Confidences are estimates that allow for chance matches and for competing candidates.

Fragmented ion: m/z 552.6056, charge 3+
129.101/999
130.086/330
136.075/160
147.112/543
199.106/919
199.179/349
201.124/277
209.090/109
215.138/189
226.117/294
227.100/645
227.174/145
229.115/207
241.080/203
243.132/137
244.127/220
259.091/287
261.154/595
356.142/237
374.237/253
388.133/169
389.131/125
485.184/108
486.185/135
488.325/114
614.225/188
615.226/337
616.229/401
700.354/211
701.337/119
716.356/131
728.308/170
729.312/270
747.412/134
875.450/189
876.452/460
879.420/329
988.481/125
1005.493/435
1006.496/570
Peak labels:
m/z 147.112: y1 +K
m/z 700.354: y6
m/z 229.115: b2 +VE
m/z 129.101: y1-H2O
m/z 130.086: y1-NH3
m/z 201.124: a2
Proposed sequence: VEELEENISHLSEK [60%]
Precursor neutral mass: 1654.795 Da

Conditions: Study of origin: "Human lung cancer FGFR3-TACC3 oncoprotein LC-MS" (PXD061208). This one is from Homo sapiens. Cleavage enzyme: trypsin. Which instrument and fragmentation? Orbitrap Exploris 480 and HCD.